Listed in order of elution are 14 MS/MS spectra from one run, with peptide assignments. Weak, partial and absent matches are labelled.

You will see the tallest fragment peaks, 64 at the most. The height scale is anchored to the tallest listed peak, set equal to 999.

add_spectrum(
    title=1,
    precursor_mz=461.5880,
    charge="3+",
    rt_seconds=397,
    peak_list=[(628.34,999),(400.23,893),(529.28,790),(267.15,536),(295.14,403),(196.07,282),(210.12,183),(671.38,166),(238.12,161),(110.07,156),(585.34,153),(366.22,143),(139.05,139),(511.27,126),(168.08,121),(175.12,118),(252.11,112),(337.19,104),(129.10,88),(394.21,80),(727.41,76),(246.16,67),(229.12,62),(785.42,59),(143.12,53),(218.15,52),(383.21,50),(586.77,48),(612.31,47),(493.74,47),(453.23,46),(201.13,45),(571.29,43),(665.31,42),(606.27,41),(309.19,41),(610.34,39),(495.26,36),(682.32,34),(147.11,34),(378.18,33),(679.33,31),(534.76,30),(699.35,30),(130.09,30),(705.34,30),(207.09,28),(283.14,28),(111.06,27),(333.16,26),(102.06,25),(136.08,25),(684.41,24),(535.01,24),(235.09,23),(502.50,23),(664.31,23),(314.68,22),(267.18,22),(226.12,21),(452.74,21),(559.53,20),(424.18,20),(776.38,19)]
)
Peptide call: RVITDVQSHEAK (high)
Mods: none | Precursor mass error: +7.8 ppm | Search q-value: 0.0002 | Source protein: Thioredoxin reductase (DEACI_2540, A0A8S0X5R1)
Fragment ions: E immonium 102.06, H immonium 110.07, y1-H2O 129.10, y1-NH3 130.09, y1 147.11, y2-NH3 201.13, y2 218.15, y5 571.29, b5 585.34, y6-NH3 682.32, b6 684.41, y6 699.35

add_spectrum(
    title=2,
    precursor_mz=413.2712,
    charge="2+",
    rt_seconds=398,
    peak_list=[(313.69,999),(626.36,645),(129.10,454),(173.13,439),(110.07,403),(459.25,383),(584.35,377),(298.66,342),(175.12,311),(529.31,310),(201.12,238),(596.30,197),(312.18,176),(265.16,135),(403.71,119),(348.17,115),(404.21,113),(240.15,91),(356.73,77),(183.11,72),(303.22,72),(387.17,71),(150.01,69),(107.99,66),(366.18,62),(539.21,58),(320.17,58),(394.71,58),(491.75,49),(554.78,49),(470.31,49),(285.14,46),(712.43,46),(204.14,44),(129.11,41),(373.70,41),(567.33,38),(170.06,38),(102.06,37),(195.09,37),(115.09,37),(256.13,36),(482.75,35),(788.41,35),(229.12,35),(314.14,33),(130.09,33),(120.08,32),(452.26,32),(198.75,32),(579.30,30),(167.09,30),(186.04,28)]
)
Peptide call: IKNVVPR (high)
Mods: none | Precursor mass error: +5.6 ppm | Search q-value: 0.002 | Source protein: Enolase (eno, A0A8S0WXD0)
Fragment ions: R immonium 129.11, y1 175.12, y6 2+ 356.73, y4 470.31, y5-NH3 567.33, y5 584.35

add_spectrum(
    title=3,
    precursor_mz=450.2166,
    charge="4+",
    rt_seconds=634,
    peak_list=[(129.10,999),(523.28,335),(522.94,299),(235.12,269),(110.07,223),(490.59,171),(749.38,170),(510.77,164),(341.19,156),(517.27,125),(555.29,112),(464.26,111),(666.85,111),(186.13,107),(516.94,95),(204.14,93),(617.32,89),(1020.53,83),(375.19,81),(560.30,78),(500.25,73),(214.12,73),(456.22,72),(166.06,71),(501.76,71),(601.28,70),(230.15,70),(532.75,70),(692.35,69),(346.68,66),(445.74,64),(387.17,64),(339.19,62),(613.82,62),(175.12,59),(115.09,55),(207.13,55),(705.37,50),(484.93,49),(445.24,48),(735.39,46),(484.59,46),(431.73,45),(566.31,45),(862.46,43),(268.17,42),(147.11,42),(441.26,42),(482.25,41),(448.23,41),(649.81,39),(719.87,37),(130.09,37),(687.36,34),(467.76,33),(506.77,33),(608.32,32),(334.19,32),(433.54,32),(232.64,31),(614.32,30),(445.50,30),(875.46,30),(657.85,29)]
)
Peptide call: RDDLPHGRAEEESMR (high)
Mods: none | Precursor mass error: +8.3 ppm | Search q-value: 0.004 | Source protein: L-aspartate oxidase (DEACI_0555, A0A8S0WVX0)
Fragment ions: H immonium 110.07, y1 175.12, y3-H2O 375.19, b3 387.17, y11 3+ 433.54, b4 500.25, y9 2+ 532.75, y10 2+ 601.28, y11 2+ 649.81
Probably mixed in: TKPHVNVGTIGHVDHGK, 4+, precursor 449.75. Ions: y1 147.11, y2 204.14, b2 230.15, y3 341.19, y4 456.22, b4 464.26, y5 555.29, y6 692.35, y7 749.38, y8 862.46, y10 1020.53

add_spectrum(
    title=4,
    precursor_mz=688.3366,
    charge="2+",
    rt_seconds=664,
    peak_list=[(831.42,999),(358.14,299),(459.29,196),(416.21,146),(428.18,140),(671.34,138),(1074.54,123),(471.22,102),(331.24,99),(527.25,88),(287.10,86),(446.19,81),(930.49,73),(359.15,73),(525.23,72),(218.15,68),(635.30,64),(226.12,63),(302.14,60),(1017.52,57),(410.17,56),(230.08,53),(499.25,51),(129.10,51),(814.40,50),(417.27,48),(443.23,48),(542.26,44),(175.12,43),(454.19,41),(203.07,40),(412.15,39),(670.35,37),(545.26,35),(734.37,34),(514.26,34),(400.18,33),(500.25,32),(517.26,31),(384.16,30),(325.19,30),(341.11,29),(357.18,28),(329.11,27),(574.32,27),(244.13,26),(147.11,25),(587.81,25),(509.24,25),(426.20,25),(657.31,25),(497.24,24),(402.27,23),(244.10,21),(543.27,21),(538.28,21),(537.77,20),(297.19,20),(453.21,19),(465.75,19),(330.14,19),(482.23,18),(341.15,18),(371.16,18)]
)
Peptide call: VDSKSYSEWFK (high)
Mods: none | Precursor mass error: +9.5 ppm | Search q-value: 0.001 | Source protein: HEPN domain protein (DEACI_1078, A0A8S0Y292)
Fragment ions: y1-H2O 129.10, y1 147.11, b3 302.14, b5-H2O 499.25, b5-NH3 500.25, b5 517.26, y8 2+ 537.77, y8 2+ iso1 538.28, y8 1074.54

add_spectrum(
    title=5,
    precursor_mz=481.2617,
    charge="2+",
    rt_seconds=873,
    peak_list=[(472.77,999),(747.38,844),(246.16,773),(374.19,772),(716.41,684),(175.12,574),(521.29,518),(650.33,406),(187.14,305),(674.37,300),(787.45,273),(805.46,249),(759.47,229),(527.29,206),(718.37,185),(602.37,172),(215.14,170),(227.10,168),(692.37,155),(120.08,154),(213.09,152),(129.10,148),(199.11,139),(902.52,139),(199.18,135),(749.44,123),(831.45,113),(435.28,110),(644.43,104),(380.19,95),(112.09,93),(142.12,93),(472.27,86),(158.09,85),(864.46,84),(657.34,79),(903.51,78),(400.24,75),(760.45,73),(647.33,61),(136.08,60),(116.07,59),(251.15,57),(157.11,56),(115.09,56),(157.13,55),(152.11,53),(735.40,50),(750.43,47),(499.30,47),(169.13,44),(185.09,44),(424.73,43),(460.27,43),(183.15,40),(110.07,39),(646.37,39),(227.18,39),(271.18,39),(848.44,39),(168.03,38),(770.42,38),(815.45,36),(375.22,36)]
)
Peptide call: LTPEFQAR (very high)
Mods: none | Precursor mass error: +6.2 ppm | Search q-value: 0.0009 | Source protein: Cof protein (DEACI_0321, A0A8S0WKY3)
Fragment ions: R-NH3 immonium 112.09, F immonium 120.08, y1-H2O 157.11, y1-NH3 158.09, y1 175.12, a2 187.14, internal TP 199.11, b2 215.14, internal PE 227.10, y2 246.16, y6 2+ 374.19, y4 521.29, y5 650.33, y6 747.38, y7 848.44

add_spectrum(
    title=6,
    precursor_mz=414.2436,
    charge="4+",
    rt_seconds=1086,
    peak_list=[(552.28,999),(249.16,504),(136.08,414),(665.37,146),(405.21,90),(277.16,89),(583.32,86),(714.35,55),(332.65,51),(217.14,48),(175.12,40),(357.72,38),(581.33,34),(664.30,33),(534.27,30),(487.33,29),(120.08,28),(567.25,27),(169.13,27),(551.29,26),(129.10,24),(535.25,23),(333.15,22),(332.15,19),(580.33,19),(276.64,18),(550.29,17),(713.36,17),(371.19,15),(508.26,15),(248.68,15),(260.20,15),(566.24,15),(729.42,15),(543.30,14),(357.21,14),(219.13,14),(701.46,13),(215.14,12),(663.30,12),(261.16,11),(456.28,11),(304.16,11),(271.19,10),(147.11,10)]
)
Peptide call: IKDVIIENPEKDLK (high)
Mods: none | Precursor mass error: +6.3 ppm | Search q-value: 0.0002 | Source protein: Cytochrome-c3 hydrogenase, gamma subunit (DEACI_4123, A0A8S0X7G8)
Fragment ions: y1-H2O 129.10, y1 147.11, y2 260.20, b3 357.21, b4 456.28, y9 2+ 543.30, y6 729.42

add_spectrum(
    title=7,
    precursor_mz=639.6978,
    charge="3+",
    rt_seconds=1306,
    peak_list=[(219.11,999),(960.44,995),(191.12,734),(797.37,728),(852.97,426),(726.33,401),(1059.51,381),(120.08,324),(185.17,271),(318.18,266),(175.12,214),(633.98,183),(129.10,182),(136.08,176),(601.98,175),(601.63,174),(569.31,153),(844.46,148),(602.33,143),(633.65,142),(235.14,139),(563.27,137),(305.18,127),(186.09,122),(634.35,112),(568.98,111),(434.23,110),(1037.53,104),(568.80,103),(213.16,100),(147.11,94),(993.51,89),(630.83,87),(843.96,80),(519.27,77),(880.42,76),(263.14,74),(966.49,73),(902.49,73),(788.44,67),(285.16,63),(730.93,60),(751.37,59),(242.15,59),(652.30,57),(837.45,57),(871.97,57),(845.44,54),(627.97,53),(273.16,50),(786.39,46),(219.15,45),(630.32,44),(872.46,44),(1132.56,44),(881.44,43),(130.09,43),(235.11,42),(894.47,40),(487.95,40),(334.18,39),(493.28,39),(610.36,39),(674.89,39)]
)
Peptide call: LVEDLQKLRQEAYRR (high)
Mods: none | Precursor mass error: +6.4 ppm | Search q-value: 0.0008 | Source protein: Control of competence regulator ComK, YlbF/YmcA (DEACI_0469, A0A8S0X373)
Fragment ions: Y immonium 136.08, y1 175.12, a2 185.17, b2 213.16, y13 3+ 568.98, y13 3+ iso1 569.31, y9 2+ 610.36, y11 2+ 730.93, y12 2+ 788.44, y13-H2O 2+ 843.96, y13-NH3 2+ 844.46, y13 2+ 852.97, b14 2+ 871.97, y14 2+ 902.49
Probably mixed in: AFVYAYEESAK, 2+, precursor 639.31. Ions: y1 147.11, b2 219.11, y3 305.18, b3 318.18, y4 434.23, y5 563.27, y6 726.33, y7 797.37, y8 960.44, y9 1059.51

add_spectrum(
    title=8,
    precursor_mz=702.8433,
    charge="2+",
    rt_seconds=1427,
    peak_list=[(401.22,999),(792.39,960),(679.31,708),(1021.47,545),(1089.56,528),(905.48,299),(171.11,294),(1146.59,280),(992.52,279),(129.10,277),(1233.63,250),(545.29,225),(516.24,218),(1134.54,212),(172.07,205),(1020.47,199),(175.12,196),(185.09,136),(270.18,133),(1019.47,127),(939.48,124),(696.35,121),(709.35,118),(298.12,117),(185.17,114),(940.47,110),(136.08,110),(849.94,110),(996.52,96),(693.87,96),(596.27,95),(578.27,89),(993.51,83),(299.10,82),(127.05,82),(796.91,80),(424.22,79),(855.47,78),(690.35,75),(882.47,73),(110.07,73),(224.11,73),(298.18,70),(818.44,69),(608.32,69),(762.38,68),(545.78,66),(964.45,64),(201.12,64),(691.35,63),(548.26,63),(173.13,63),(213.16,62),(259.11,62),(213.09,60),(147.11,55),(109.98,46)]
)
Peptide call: GNSGPSLLYDPER (very high)
Mods: none | Precursor mass error: +2.8 ppm | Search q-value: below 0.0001 | Source protein: Molybdopterin oxidoreductase Fe4S4 domain protein (DEACI_0349, A0A8S0WQ91)
Fragment ions: Y immonium 136.08, b2 172.07, internal SL-CO 173.13, y1 175.12, internal PS 185.09, internal SL 201.12, internal DP 213.09, b3 259.11, b4-H2O 298.12, internal PSL 298.18, b4-NH3 299.10, y3 401.22, y4 516.24, y9 2+ 545.29, b7-NH3 596.27, y11-H2O 2+ 608.32, y5 679.31, b8-NH3 709.35, y6 792.39, y7 905.48, y8 992.52, y9 1089.56, y10 1146.59, y11 1233.63

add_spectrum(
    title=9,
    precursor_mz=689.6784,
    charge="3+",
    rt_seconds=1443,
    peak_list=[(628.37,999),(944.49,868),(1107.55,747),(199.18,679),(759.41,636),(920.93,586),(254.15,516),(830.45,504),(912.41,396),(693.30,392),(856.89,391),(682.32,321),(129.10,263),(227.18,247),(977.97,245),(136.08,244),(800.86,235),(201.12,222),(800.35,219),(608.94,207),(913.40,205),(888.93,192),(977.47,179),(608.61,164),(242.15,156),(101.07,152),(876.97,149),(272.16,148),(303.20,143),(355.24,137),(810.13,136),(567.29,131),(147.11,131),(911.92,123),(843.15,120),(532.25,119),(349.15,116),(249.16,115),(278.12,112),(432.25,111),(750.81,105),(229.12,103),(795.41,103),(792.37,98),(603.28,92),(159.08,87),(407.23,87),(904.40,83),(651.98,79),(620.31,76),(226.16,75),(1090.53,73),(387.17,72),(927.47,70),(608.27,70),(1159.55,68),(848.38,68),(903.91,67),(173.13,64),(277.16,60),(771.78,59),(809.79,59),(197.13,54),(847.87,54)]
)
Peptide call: IIQEARDEGM[Oxidation]LIDATYGR (high)
Mods: oxidation on M10 | Precursor mass error: +1.5 ppm | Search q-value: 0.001 | Source protein: Putative regulatory protein DEACI_0134 (DEACI_0134, A0A8S0WQS7)
Fragment ions: Q immonium 101.07, Y immonium 136.08, a2 199.18, b2 227.18, b3 355.24, y5 567.29, y17 3+ 651.98, y6 682.32, y14 2+ 792.37, y7 795.41, y15-NH3 2+ 848.38, y15 2+ 856.89, y16-CH4SO 2+ 888.93, y16-H2O 2+ 911.92, y16-NH3 2+ 912.41, y16 2+ 920.93, y17 2+ 977.47, y17 2+ iso1 977.97, b10 1159.55
Probably mixed in: ASIYNAMPVEGVK, 2+, precursor 689.86. Ions: y1 147.11, b2 159.08, b3 272.16, y3 303.20, y4 432.25, b6 620.31, y6 628.37, y7 759.41, y8 830.45, y9 944.49, y10 1107.55

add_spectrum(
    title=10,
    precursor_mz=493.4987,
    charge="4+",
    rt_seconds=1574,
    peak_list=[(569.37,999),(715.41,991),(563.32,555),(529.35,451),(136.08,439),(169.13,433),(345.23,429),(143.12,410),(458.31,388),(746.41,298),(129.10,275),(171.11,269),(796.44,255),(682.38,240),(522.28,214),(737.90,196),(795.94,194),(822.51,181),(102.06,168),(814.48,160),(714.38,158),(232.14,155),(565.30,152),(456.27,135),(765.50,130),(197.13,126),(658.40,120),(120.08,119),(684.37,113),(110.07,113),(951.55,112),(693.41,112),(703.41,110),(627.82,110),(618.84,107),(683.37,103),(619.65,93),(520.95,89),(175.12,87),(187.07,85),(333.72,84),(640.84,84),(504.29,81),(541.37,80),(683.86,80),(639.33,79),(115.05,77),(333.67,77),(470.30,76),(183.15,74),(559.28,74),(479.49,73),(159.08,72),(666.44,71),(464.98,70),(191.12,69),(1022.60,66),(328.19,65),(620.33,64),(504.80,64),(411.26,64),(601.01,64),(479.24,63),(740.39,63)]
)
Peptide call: GGYEHFMLKEIHEQPR (high)
Mods: none | Precursor mass error: +9.5 ppm | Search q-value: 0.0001 | Source protein: Glutamine--fructose-6-phosphate aminotransferase [isomerizing] (glmS, A0A8S0VW29)
Fragment ions: E immonium 102.06, H immonium 110.07, b2 115.05, F immonium 120.08, Y immonium 136.08, y1 175.12, y5 2+ 333.67, y15 4+ 479.24, y15 4+ iso1 479.49, y12 3+ 522.28, y13 3+ 565.30, y14 3+ 619.65, y10 2+ 640.84, y11 2+ 714.38

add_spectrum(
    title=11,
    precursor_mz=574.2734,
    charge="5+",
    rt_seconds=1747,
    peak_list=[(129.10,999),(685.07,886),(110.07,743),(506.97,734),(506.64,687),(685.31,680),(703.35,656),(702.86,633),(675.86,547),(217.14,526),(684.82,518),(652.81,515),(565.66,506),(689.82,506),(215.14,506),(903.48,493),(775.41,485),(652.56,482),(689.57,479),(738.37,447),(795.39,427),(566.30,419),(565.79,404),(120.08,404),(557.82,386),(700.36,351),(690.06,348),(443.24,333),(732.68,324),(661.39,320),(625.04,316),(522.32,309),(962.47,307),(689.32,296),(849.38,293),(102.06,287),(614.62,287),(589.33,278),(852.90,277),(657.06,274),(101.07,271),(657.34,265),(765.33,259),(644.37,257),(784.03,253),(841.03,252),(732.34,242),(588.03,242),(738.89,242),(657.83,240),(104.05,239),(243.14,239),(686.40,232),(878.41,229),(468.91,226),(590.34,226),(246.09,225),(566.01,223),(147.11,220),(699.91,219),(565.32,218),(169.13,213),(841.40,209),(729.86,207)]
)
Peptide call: IEEFHQEIHDMDEHLFRNNTNAK (high)
Mods: none | Precursor mass error: +7.4 ppm | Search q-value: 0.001 | Source protein: Uncharacterized protein (DEACI_0266, A0A8S0X2Z7)
Fragment ions: Q immonium 101.07, E immonium 102.06, M immonium 104.05, H immonium 110.07, F immonium 120.08, y1-H2O 129.10, y1 147.11, a2 215.14, b2 243.14, y15 3+ 614.62, y12 2+ 729.86, y13 2+ 795.39, y14 2+ 852.90

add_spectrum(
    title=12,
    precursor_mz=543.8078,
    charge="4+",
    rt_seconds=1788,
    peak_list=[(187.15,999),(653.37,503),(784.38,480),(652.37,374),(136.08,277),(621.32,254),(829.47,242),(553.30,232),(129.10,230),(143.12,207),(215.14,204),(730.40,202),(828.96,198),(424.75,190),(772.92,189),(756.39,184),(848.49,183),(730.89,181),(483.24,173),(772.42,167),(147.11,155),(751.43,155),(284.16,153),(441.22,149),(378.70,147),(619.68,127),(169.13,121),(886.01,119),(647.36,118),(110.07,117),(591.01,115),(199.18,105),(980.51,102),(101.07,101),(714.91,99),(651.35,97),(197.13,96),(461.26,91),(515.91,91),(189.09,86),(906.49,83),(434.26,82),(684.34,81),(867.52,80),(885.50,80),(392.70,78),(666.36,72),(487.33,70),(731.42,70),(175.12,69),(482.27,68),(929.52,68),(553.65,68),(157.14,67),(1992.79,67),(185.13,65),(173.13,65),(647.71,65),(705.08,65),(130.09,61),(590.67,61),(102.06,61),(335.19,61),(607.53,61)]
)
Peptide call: TLTSLIDKFNATHKDIQVK (very high)
Mods: none | Precursor mass error: +3.3 ppm | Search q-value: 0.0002 | Source protein: Bacterial extracellular solute-binding protein (DEACI_1310, A0A8S0XVX2)
Fragment ions: Q immonium 101.07, H immonium 110.07, y1-H2O 129.10, y1-NH3 130.09, y1 147.11, a2 187.15, b2-H2O 197.13, b2 215.14, y7 2+ 434.26, internal KFNA 461.26, y4 487.33, y15 3+ 590.67, y15 3+ iso1 591.01, y16 3+ 619.68, b12 2+ 653.37, y12 2+ 714.91, y13 2+ 772.42, y13 2+ iso1 772.92, y14 2+ 828.96, y14 2+ iso1 829.47, y7 867.52, y15 2+ 885.50, y15 2+ iso1 886.01
Probably mixed in: YRPFGYPVVAFTSK, 3+, precursor 544.63. Ions: y3 335.19, y4 482.27, y5 553.30, b5 621.32, y6 652.37, b6 784.38, y8 848.49, b8 980.51

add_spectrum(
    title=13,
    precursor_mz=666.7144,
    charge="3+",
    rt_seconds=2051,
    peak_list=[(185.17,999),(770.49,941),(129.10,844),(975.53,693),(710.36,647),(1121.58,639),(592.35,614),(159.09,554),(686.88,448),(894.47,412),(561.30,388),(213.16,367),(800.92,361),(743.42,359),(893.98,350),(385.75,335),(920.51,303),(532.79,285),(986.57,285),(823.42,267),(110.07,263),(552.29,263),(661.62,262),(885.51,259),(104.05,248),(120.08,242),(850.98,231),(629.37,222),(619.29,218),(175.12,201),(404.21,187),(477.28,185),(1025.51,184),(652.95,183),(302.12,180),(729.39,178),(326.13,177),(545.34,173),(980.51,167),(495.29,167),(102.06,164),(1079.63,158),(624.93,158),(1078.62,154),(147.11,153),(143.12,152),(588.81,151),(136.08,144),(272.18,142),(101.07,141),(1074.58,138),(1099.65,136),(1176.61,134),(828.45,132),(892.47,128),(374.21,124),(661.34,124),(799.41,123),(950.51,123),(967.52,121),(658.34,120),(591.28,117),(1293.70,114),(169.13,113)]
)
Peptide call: DNRPLNPLPYLIPPPGKP (high)
Mods: none | Precursor mass error: +5.8 ppm | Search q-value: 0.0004 | Source protein: Membrane-bound metallopeptidase (DEACI_0052, A0A8S0X2R3)
Fragment ions: Y immonium 136.08, b7 2+ 404.21, y5 495.29, y6 592.35, b6 710.36, b13-H2O 2+ 743.42, b8 920.51, y10 1078.62, y10 iso1 1079.63, b11 1293.70

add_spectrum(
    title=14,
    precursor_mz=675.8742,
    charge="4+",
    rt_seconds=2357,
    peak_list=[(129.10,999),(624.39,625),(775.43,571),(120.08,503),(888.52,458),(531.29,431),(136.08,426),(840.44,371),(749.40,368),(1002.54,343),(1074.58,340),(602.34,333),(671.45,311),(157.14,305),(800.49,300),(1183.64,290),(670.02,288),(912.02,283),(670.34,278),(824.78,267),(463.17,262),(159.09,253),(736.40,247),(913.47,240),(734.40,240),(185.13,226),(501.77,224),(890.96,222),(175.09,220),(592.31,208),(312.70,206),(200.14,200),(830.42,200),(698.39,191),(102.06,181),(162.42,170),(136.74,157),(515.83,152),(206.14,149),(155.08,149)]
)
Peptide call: TKQGTIATDPVTLATSIPGVFAGGEIR (low)
Fragment ions: E immonium 102.06, F immonium 120.08, y10 2+ 501.77, y5 531.29, y7 749.40, y10 1002.54

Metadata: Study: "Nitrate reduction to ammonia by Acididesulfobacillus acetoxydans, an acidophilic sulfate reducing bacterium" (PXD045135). Species of origin: Acididesulfobacillus acetoxydans. Protein cleavage by trypsin. Setup: Orbitrap Exploris 480, HCD.